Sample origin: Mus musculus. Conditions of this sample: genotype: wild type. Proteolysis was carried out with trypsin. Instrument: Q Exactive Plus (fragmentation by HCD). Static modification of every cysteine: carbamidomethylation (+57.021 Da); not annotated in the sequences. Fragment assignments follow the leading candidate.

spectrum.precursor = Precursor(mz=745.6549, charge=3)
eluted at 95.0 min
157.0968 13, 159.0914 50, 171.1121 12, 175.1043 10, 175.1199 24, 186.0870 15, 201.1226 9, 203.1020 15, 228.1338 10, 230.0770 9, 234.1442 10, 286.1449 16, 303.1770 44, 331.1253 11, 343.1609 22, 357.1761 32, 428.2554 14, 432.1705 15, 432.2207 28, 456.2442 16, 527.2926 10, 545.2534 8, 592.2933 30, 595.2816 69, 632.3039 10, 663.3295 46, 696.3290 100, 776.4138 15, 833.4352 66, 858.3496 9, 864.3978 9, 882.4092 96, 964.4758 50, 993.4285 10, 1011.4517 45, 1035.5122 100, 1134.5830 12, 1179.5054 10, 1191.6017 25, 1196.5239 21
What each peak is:
175.1199  y_1 +R
303.1770  y_2 +Q
432.2207  y_3 +E
595.2816  y_4 +Y
696.3290  y_5 +T
882.4092  y_6 +W
1011.4517  y_7 +E
1196.5239  y_9 +GQ
203.1020  b_2 +TT
432.1705  b_4 +ND
545.2534  b_5 +L
864.3978  y_6-18
993.4285  y_7-18
1179.5054  y_9-17
858.3496  b_8-18
175.1043  a_2
186.0870  int. GQ
230.0770  int. ND
331.1253  int. TND
343.1609  int. NDL
159.0914  imm(W)
Best candidate: TTNDLEDSYGQEWTYEQR
Conf.: 0.99
Alternative assignments: n/a
PTMs: none | Chemical formula: C95H135N25O38 | Monoisotopic mass: 2233.9400 Da | Mass error: +1.3 ppm | Backbone bonds with an ion: 11 of 17 | From protein: Sodium/potassium-transporting ATPase subunit alpha-2 (Atp1a2, Q6PIE5) | Location: 891-908 | Organism: Mus musculus | Neutral mass: 2233.943 Da
Probably co-isolated: ADIGVAMGIAGSDVSK (2+), giving y_2 234.1442, b_4 357.1761, b_5 456.2442, y_6 592.2933, y_7 663.3295, y_8 776.4138, y_9 833.4352, y_10 964.4758, y_11 1035.5122, y_12 1134.5830, y_13 1191.6017